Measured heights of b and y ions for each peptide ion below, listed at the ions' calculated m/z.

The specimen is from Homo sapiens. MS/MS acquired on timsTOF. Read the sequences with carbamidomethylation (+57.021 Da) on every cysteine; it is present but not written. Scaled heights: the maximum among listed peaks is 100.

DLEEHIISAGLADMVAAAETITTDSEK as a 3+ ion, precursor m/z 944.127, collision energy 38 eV
363.187 : 56 [y3]
478.214 : 91 [y4]
533.264 : 64 [b10(2+)]
579.262 : 80 [y5]
589.806 : 99 [b11(2+)]
618.801 : 75 [y12(2+)]
668.336 : 100 [y13(2+)]
680.310 : 62 [y6]
682.838 : 88 [b13(2+)]
748.359 : 68 [b14(2+)]
793.394 : 82 [y7]
797.893 : 75 [b15(2+)]
833.411 : 80 [b16(2+)]
850.430 : 51 [b7]
868.930 : 78 [b17(2+)]
894.441 : 42 [y8]
968.970 : 65 [b19(2+)]
1008.500 : 39 [b9]
1019.494 : 28 [b20(2+)]
1023.484 : 27 [y9]
1065.521 : 43 [b10]
1094.521 : 70 [y10]
1126.559 : 56 [b22(2+)]
1165.558 : 66 [y11]
1172.589 : 76 [y23(2+)]
1178.605 : 35 [b11]
1236.595 : 34 [y12]
1249.642 : 75 [b12]
1364.669 : 30 [b13]

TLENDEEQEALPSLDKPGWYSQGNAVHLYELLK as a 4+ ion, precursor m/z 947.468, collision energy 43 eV
260.197 : 31 [y2]
344.182 : 60 [b3]
373.281 : 44 [y3]
458.225 : 48 [b4]
502.324 : 55 [y4]
573.251 : 29 [b5]
600.343 : 65 [y10(2+)]
665.387 : 44 [y5]
702.294 : 52 [b6]
778.471 : 30 [y6]
831.337 : 23 [b7]
915.530 : 33 [y7]
939.481 : 29 [y16(2+)]
959.395 : 70 [b8]
988.007 : 79 [y17(2+)]
1014.598 : 37 [y8]
1052.055 : 100 [y18(2+)]
1085.635 : 26 [y9]
1088.438 : 32 [b9]
1109.568 : 20 [y19(2+)]
1158.537 : 59 [b20(2+)]
1159.475 : 21 [b10]
1166.110 : 88 [y20(2+)]
1258.153 : 35 [y22(2+)]
1272.559 : 24 [b11]
1314.695 : 33 [y23(2+)]
1350.213 : 32 [y24(2+)]
1384.758 : 43 [y12]
1414.734 : 60 [y25(2+)]
1478.764 : 39 [y26(2+)]
1505.197 : 12 [b27(2+)]
1634.854 : 25 [y14]

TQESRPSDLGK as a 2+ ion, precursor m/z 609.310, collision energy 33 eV
204.134 : 21 [y2]
230.114 : 19 [b2]
317.218 : 29 [y3]
359.156 : 16 [b3]
432.245 : 40 [y4]
602.289 : 14 [b5]
616.330 : 25 [y6]
699.342 : 12 [b6]
772.431 : 10 [y7]
786.374 : 14 [b7]
859.463 : 11 [y8]
901.401 : 100 [b8]
988.506 : 62 [y9]
1014.485 : 10 [b9]
1071.506 : 24 [b10]

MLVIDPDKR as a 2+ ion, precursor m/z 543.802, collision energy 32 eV
245.132 : 18 [b2]
303.214 : 31 [y2]
344.200 : 34 [b3]
515.294 : 100 [y4]
572.311 : 15 [b5]
630.321 : 45 [y5]
743.405 : 31 [y6]
842.473 : 55 [y7]
955.557 : 18 [y8]